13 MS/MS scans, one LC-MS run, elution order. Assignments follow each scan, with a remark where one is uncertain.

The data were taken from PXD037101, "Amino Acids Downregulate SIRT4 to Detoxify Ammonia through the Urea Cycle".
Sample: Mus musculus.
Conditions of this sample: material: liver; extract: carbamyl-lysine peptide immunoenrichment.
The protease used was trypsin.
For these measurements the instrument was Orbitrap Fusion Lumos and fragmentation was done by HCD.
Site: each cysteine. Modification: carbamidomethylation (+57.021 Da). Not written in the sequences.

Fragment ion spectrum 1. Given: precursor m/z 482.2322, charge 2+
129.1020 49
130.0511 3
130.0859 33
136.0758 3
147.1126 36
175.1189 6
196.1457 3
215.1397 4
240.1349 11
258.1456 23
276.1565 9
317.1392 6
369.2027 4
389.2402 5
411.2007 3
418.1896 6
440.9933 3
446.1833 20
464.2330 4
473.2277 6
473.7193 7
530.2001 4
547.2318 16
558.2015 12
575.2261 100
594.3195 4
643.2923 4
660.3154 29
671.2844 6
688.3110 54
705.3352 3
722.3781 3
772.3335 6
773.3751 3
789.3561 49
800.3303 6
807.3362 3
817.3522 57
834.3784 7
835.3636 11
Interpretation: RCEELEK [0.99]
Mods: only the fixed ones
Monoisotopic mass: 962.4491 Da
Intensity explained: 85%
Bond coverage: 5 of 6
Labelled peaks: y(1)-H2O = 129.1020; y(1)-NH3 = 130.0859; y(1) = 147.1126; y(2)-H2O = 258.1456; y(2) = 276.1565; b(2) = 317.1392; y(3) = 389.2402; a(3) = 418.1896; b(3) = 446.1833; precursor-H2O++ = 473.2277; precursor-NH3++ = 473.7193; a(4) = 547.2318; b(4)-NH3 = 558.2015; b(4) = 575.2261; a(5) = 660.3154; b(5)-NH3 = 671.2844; b(5) = 688.3110; a(6) = 789.3561; b(6)-NH3 = 800.3303; b(6) = 817.3522

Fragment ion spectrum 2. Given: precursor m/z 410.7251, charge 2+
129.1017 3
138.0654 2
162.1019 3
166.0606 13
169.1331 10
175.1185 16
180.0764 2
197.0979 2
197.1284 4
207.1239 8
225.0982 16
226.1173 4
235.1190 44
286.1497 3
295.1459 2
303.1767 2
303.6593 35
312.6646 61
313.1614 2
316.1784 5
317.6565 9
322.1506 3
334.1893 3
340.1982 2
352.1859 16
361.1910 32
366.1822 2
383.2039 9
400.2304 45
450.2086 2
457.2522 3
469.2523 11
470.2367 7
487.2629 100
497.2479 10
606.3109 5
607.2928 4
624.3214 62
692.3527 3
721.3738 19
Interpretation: VPHSPQR [0.99]
Mods: none
Monoisotopic mass: 819.4351 Da
Intensity explained: 90%
Bond coverage: 6 of 6
Labelled peaks: a(2) = 169.1331; y(1) = 175.1185; b(2) = 197.1284; int. PH-CO = 207.1239; int. HS = 225.0982; int. PQ = 226.1173; int. PH = 235.1190; y(2)-NH3 = 286.1497; y(2) = 303.1767; y(5)-H2O++ = 303.6593; y(5)++ = 312.6646; b(3)-H2O = 316.1784; int. PHS = 322.1506; b(3) = 334.1893; y(6)-H2O++ = 352.1859; y(6)++ = 361.1910; y(3)-NH3 = 383.2039; y(3) = 400.2304; int. HSPQ = 450.2086; y(4)-H2O = 469.2523; y(4)-NH3 = 470.2367; y(4) = 487.2629; y(5)-H2O = 606.3109; y(5)-NH3 = 607.2928; y(5) = 624.3214; y(6) = 721.3738

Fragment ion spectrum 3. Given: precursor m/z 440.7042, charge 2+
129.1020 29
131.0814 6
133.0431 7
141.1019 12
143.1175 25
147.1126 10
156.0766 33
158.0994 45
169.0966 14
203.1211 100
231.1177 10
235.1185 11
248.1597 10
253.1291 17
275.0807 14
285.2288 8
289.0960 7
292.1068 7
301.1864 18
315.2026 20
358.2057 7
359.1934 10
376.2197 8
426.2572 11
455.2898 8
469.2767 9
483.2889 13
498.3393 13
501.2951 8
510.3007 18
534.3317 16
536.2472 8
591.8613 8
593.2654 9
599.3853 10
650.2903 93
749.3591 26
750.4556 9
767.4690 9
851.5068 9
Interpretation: MVGGCQTK [0.99]
Mods: only the fixed ones
Monoisotopic mass: 879.3943 Da
Intensity explained: 49%
Bond coverage: 7 of 7
Labelled peaks: y(1)-H2O = 129.1020; immonium C(cam) = 133.0431; y(1) = 147.1126; a(2) = 203.1211; b(2) = 231.1177; y(2) = 248.1597; int. GGC = 275.0807; int. CQ = 289.0960; y(3)-H2O = 358.2057; y(3)-NH3 = 359.1934; y(3) = 376.2197; y(4) = 536.2472; y(5) = 593.2654; y(6) = 650.2903; y(7) = 749.3591

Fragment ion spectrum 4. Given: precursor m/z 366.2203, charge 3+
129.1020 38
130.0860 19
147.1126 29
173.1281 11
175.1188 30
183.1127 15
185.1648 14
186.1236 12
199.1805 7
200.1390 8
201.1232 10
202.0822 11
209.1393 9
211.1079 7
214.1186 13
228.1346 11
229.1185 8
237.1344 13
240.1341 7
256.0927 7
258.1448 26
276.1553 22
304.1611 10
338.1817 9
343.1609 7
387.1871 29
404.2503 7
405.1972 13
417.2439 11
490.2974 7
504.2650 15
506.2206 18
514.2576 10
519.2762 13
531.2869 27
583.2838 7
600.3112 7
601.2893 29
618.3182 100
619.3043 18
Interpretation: unassigned

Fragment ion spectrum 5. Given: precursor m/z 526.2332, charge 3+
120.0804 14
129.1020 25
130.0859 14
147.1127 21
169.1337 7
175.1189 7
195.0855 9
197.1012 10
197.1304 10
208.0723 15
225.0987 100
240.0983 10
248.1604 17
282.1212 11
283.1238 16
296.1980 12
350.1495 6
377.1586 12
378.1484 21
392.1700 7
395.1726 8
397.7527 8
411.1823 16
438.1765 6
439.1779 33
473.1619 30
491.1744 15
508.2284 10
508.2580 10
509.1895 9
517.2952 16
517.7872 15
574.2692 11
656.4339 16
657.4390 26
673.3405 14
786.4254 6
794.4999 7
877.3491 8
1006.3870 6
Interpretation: QIESIETSCHGCR [0.90]
Mods: only the fixed ones
Monoisotopic mass: 1575.6770 Da
Intensity explained: 10%
Bond coverage: 4 of 12
Labelled peaks: y(1) = 175.1189; y(3) = 392.1700; y(7)++ = 439.1779; y(7) = 877.3491; y(8) = 1006.3870

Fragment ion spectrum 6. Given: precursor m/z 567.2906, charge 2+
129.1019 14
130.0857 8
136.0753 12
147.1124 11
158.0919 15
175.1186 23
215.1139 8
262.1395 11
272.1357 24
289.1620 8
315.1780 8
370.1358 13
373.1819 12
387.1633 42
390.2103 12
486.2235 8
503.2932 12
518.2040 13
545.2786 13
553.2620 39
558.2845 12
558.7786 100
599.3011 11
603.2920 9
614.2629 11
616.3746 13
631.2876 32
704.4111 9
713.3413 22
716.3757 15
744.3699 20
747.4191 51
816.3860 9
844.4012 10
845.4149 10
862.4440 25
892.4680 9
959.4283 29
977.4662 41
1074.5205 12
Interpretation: RDDMLITGGR [0.99]
Mods: none
Monoisotopic mass: 1132.5659 Da
Intensity explained: 69%
Bond coverage: 8 of 9
Labelled peaks: y(1)-NH3 = 158.0919; y(1) = 175.1186; y(2)-NH3 = 215.1139; b(2) = 272.1357; y(3) = 289.1620; b(3)-NH3 = 370.1358; y(4)-NH3 = 373.1819; b(3) = 387.1633; y(4) = 390.2103; y(5) = 503.2932; b(4) = 518.2040; precursor-H2O++ = 558.2845; precursor-NH3++ = 558.7786; a(5) = 603.2920; b(5)-NH3 = 614.2629; y(6) = 616.3746; b(5) = 631.2876; a(6) = 716.3757; b(6) = 744.3699; y(7) = 747.4191; b(7) = 845.4149; y(8) = 862.4440; y(9) = 977.4662

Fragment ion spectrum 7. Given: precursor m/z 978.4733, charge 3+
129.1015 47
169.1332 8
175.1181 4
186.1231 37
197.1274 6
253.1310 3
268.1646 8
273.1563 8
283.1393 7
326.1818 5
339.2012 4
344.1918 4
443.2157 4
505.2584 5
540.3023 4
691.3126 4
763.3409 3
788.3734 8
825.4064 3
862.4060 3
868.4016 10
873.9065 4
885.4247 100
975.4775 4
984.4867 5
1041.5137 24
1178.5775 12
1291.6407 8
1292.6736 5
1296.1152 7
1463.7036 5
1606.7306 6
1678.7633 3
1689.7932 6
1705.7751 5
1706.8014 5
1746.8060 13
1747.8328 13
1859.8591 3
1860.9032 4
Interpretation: ASGKPVAATMCIGPEGDLHGVPPGECAVR [0.90]
Mods: only the fixed ones
Monoisotopic mass: 2932.3994 Da
Intensity explained: 72%
Bond coverage: 13 of 28
Labelled peaks: int. PV-CO = 169.1332; y(1) = 175.1181; int. GK = 186.1231; int. PV = 197.1274; y(4)++ = 253.1310; int. PVA = 268.1646; int. SGK = 273.1563; b(4)-H2O = 326.1818; int. PVAA = 339.2012; b(4) = 344.1918; y(8)++ = 443.2157; y(4) = 505.2584; y(6) = 691.3126; y(7) = 788.3734; y(8)-NH3 = 868.4016; y(17)++ = 873.9065; y(8) = 885.4247; b(20)++ = 975.4775; y(9) = 984.4867; y(10) = 1041.5137; y(11) = 1178.5775; y(12) = 1291.6407; y(14) = 1463.7036; y(16) = 1689.7932; y(17) = 1746.8060

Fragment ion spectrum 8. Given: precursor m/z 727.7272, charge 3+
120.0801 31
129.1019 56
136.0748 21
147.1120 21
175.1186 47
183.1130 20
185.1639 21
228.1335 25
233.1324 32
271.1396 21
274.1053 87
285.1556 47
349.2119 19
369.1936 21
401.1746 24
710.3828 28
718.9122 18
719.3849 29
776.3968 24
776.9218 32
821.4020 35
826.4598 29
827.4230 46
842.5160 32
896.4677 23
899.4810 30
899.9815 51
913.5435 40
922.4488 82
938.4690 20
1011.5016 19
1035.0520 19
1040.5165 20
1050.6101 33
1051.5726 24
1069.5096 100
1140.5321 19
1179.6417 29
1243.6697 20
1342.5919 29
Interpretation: INGVFVDKEEHAQVVELVR [0.99]
Mods: none
Monoisotopic mass: 2180.1590 Da
Intensity explained: 35%
Bond coverage: 9 of 18
Labelled peaks: immonium F = 120.0801; y(1) = 175.1186; b(2) = 228.1335; int. NGV = 271.1396; b(3) = 285.1556; y(6)-NH3++ = 349.2119; y(12)-NH3++ = 710.3828; y(13)++ = 776.3968; y(7) = 842.5160; y(15)++ = 899.4810; y(15)++ 13C = 899.9815; y(8) = 913.5435; y(9) = 1050.6101; y(10) = 1179.6417

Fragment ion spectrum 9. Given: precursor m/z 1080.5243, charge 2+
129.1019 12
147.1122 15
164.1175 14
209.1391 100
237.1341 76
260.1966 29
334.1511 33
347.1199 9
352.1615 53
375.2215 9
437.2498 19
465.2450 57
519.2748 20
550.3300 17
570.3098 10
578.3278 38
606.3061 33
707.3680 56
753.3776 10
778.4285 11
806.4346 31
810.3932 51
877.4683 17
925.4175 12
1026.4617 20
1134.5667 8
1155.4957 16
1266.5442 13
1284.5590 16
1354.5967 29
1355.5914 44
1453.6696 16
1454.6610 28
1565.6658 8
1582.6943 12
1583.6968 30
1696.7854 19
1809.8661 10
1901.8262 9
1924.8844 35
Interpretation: HVDLLEVAQETDGFSGSDLK [0.99]
Mods: none
Monoisotopic mass: 2159.0382 Da
Intensity explained: 85%
Bond coverage: 17 of 19
Labelled peaks: y(1)-H2O = 129.1019; y(1) = 147.1122; a(2) = 209.1391; b(2) = 237.1341; y(2) = 260.1966; b(3)-H2O = 334.1511; int. SGSD = 347.1199; b(3) = 352.1615; y(3) = 375.2215; a(4) = 437.2498; b(4) = 465.2450; y(5) = 519.2748; a(5) = 550.3300; b(5) = 578.3278; y(6) = 606.3061; b(6) = 707.3680; y(7) = 753.3776; b(7) = 806.4346; y(8) = 810.3932; b(8) = 877.4683; y(9) = 925.4175; y(10) = 1026.4617; b(10) = 1134.5667; y(11) = 1155.4957; y(12)-NH3 = 1266.5442; y(13) = 1354.5967; y(13) 13C = 1355.5914; y(14) = 1453.6696; y(14) 13C = 1454.6610; y(15)-NH3 = 1565.6658; y(15) = 1582.6943

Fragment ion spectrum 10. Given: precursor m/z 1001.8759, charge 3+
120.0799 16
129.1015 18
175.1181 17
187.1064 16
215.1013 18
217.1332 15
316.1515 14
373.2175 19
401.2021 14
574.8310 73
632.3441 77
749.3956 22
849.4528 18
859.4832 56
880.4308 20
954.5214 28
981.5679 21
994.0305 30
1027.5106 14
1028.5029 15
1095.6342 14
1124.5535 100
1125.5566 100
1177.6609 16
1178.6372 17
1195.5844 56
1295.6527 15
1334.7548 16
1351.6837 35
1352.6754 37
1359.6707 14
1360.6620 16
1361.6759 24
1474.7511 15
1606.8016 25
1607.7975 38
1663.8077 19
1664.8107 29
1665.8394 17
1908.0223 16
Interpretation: LPFKPTTPVIM[Oxidation]VGPGTGVAPFMGFIQER [0.90]
Mods: oxidation on M11
Monoisotopic mass: 3002.5762 Da
Intensity explained: 48%
Bond coverage: 10 of 27
Labelled peaks: immonium F = 120.0799; y(1) = 175.1181; y(6) = 749.3956; y(7) = 880.4308; b(9) = 981.5679; y(8) = 1027.5106; y(9) = 1124.5535; y(9) 13C = 1125.5566; y(10) = 1195.5844; y(12) = 1351.6837; y(12) 13C = 1352.6754; y(15) = 1606.8016; y(15) 13C = 1607.7975; y(16) = 1663.8077; y(16) 13C = 1664.8107

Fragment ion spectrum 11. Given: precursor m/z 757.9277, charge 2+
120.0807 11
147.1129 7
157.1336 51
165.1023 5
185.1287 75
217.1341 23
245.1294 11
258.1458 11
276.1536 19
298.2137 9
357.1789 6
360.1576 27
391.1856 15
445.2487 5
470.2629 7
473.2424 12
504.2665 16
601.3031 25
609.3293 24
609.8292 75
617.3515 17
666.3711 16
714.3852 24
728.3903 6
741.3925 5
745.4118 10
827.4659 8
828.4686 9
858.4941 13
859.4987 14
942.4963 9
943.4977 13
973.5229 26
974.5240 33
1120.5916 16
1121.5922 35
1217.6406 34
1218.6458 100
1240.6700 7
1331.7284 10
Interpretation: AILPFDLQIIDEK [0.99]
Mods: none
Monoisotopic mass: 1513.8392 Da
Intensity explained: 61%
Bond coverage: 11 of 12
Labelled peaks: immonium F = 120.0807; y(1) = 147.1129; a(2) = 157.1336; b(2) = 185.1287; int. PF-CO = 217.1341; int. PF = 245.1294; y(2)-H2O = 258.1458; y(2) = 276.1536; b(3) = 298.2137; int. DLQ = 357.1789; int. PFD = 360.1576; y(3) = 391.1856; int. DLQI = 470.2629; int. LPFD = 473.2424; y(4) = 504.2665; int. PFDLQ = 601.3031; y(10)++ = 609.3293; y(5) = 617.3515; int. PFDLQI = 714.3852; y(6)-NH3 = 728.3903; y(6) = 745.4118; y(7) = 858.4941; y(7) 13C = 859.4987; y(8) = 973.5229; y(9) = 1120.5916; y(10) = 1217.6406

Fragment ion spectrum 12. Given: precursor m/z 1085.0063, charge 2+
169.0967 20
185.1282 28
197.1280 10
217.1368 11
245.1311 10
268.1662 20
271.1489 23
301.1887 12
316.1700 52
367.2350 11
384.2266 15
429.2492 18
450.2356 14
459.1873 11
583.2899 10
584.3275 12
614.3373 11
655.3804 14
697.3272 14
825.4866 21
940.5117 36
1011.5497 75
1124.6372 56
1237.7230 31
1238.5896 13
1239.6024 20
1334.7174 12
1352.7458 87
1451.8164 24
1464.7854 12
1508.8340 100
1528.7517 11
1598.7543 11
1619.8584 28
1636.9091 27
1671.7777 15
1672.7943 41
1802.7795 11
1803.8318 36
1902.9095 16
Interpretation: NSEQIMEVGEELINDYASK [0.60]
Labelled peaks: y(4)-H2O = 450.2356; b(4) = 459.1873; y(6) = 697.3272; y(11) = 1238.5896

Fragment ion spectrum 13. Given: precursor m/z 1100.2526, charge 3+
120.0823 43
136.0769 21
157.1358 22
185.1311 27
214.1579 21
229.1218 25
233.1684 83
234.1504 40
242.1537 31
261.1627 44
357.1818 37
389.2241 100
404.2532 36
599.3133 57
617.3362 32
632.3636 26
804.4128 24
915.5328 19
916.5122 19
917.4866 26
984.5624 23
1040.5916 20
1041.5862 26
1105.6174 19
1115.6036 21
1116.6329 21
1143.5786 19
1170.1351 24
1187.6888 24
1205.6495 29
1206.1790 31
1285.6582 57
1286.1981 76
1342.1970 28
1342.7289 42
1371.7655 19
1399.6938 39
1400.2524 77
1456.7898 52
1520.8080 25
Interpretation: FIQIDICAEELGNNVRPSVILLGDIDAVSK [0.90]
Mods: only the fixed ones
Monoisotopic mass: 3297.7279 Da
Intensity explained: 41%
Bond coverage: 9 of 29
Labelled peaks: immonium F = 120.0823; a(2) = 233.1684; y(2) = 234.1504; b(2) = 261.1627; int. QID = 357.1818; b(3) = 389.2241; y(4) = 404.2532; b(5)-H2O = 599.3133; b(5) = 617.3362; y(6) = 632.3636; y(8) = 804.4128; y(9) = 917.4866; y(20)++ = 1040.5916